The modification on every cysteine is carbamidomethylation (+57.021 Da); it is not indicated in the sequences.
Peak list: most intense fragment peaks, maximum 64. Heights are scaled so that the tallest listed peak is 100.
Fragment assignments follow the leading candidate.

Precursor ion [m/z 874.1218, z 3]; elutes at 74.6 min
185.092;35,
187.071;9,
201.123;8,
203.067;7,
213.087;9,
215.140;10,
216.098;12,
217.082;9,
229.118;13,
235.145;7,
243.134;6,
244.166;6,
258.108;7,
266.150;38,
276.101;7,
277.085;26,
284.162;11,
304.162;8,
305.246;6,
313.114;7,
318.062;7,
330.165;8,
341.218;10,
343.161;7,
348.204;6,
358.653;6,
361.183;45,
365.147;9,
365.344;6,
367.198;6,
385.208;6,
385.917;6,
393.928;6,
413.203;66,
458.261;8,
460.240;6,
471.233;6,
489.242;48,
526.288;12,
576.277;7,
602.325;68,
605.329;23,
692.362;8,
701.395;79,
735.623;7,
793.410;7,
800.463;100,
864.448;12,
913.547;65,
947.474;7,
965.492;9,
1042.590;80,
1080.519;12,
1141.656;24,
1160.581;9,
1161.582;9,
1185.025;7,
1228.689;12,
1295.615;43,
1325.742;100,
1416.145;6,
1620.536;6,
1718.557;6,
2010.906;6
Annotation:
185.09: int. PS
187.07: int. GE
201.12: int. EV-28
203.07: int. DS
215.14: int. EI-28
216.10: int. SQ
217.08: int. TD
229.12: int. EV
243.13: int. EI
266.15: int. PSV-18
284.16: int. PSV
304.16: y2
330.17: int. TEV
341.22: int. VLQ
361.18: y3
413.20: int. PSVE
458.26: b4
471.23: y4-18
489.24: y4
526.29: int. PSVEI
602.33: y5
605.33: b5
692.36: b6
701.40: y6
793.41: b7
800.46: y7
864.45: b8
913.55: y8
947.47: b9-18
965.49: b9
1042.59: y9
1080.52: b10
1141.66: y10
1228.69: y11
1295.62: b12
1325.74: y12
Ranked matches:
1. KTEVFSTATDSQPSVEIVVLQGER (99%)
Molecular formula: C113H186N30O41; Cleavages seen: 18 of 23; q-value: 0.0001; Observed mass: 2619.344 Da

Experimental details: Enzymatic digestion was performed using trypsin. The spectra were recorded on Q Exactive.